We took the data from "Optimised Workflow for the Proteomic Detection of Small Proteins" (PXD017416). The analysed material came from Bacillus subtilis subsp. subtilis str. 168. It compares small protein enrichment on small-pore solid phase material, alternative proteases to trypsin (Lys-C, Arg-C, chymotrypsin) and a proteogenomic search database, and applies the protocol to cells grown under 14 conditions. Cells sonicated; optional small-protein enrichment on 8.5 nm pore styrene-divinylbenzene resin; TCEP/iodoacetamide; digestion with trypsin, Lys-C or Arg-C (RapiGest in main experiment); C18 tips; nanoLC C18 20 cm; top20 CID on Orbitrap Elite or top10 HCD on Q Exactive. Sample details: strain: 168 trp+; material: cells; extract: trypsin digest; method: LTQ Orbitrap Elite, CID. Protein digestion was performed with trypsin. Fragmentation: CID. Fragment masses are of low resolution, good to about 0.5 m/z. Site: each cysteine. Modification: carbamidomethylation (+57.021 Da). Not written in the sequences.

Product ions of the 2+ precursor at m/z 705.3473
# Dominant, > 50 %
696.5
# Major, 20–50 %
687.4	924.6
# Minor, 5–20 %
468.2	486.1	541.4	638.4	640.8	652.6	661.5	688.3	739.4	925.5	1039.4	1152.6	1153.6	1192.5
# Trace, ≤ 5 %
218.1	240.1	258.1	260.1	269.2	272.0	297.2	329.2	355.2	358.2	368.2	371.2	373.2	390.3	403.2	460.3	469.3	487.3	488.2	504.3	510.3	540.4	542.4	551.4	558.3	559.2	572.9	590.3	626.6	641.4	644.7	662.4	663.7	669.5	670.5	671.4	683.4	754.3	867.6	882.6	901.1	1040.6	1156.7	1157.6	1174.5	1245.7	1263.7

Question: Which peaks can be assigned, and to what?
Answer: 218.1: y2 +AK | 510.3: y4 +YE | 638.4: y5 +Q | 739.4: y6 +T | 867.6: y7 +Q | 924.6: y8 +G | 1039.4: y9 +D | 1152.6: y10 +L | 640.8: y11 2+ +K | 258.1: b2 +EK | 371.2: b3 +L | 486.1: b4 +D | 1192.5: b10 | 329.2: y3-H2O | 240.1: b2-H2O | 468.2: b4-H2O | 754.3: b7-H2O | 1174.5: b10-H2O | 1245.7: b11-H2O | 696.5: prec-H2O 2+ | 487.3: b4 iso1 | 925.5: y8 iso1 | 1040.6: y9 iso1 | 1153.6: y10 iso1

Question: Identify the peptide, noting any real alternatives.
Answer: EKLDGQTQYEAK (99%)

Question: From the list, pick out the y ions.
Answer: y2, y4, y5, y6, y7, y8, y9, y10 and y11.

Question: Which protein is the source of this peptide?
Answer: Cell shape-determining protein MreC (mreC, Q01466), residues 77 to 88.

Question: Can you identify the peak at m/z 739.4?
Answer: Peak at m/z 739.4, assigned y6: the last 6 residues (TQYEAK), charge 1+.